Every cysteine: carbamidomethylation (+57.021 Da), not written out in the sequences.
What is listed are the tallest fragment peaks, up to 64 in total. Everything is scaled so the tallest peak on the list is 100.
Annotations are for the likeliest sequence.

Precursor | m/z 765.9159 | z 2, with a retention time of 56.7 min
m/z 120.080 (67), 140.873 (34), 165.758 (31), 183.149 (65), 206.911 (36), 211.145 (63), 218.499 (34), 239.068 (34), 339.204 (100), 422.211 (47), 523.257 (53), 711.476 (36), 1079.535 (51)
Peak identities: 183.149 (a2) | 211.145 (b2) | 339.204 (b3) | 422.211 (y4) | 523.257 (y5) | 1079.535 (y10)
First choice: PLQLETINVTM[+15.9949]AGK (90%)
Modifications: oxidation on M11
Intensity explained: 58%
Bond coverage: 5 of 13
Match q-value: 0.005
Protein's organism: Homo sapiens
Residues the ladder does not order: P1-L2, E5-V9, M11-K14

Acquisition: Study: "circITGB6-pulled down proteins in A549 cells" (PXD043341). Species sampled: Homo sapiens. The study asks how the TGFβ-induced circular RNA circITGB6 promotes epithelial-mesenchymal transition and metastasis. Sample details: strain: A549; material: cell lysate pull-down eluate. The protease here was trypsin. Peptides were fragmented with HCD and the spectra were recorded on Q Exactive.